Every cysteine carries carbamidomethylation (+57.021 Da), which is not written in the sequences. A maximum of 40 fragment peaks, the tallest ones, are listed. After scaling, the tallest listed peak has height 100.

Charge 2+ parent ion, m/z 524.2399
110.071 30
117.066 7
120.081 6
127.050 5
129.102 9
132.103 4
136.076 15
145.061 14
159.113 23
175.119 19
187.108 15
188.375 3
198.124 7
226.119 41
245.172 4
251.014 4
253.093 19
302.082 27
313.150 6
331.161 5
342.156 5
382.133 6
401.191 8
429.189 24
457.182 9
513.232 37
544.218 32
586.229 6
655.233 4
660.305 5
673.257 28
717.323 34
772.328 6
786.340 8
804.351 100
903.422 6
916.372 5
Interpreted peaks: 804.351 -> y7; 226.119 -> b3-H2O; 513.232 -> y4; 717.323 -> y6; 110.071 -> H immonium; 429.189 -> internal-SGFH; 159.113 -> internal-SV-CO; 253.093 -> internal-HD; 187.108 -> internal-SV; 145.061 -> b2; 457.182 -> internal-GFHD; 786.340 -> y7-H2O; 117.066 -> a2; 903.422 -> y8; 313.150 -> b4-H2O; 382.133 -> internal-HDE; 120.081 -> F immonium; 342.156 -> internal-GFH; 916.372 -> b9; 127.050 -> b2-H2O; 331.161 -> b4; 660.305 -> y5; 132.103 -> y1
Sequences that fit:
* GSVSGFHDEL (0.99)
PTMs: none
Chemical formula: C45H66N12O17
Mass error: -1.6 ppm
Backbone bonds with an ion: 6 of 9
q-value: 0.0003
Order not shown by the fragments: G1-S2, H7-E9

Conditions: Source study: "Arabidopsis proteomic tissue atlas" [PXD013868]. Derived from Arabidopsis thaliana. Experimental condition: strain: Columbia-0; genotype: wild type. The digest was prepared with trypsin. The spectra come from Q Exactive HF, and fragmentation was by HCD.